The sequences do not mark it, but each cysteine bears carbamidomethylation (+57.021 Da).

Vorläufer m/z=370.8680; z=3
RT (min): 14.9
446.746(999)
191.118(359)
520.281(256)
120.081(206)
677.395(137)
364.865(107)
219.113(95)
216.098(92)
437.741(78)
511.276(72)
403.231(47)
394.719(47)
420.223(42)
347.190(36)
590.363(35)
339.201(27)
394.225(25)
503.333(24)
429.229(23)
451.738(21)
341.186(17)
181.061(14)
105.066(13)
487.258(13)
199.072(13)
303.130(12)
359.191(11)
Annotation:
y4 503.333
y5 +S 590.363
y6 +S 677.395
y6++ 339.201
y7++ +Q 403.231
y8++ +S 446.746
y9++ +F 520.281
y9+++ 347.190
b2 +AF 219.113
y7-H2O++ 394.225
y7-NH3++ 394.719
y8-H2O++ 437.741
y9-H2O++ 511.276
a2 191.118
parent-H2O+++ 364.865
SQ internal 216.098
SQS internal 303.130
imm. F 120.081
Putative peptide: AFSQSSSLRK
Estimated probability: 0.99
Formula: C47H79N15O16; Mass error: -0.7 ppm; Share of listed intensity explained: 94%; Order not shown by the fragments: S7-K10

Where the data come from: Peptides were fragmented with HCD. These are synthetic peptides, not a digest.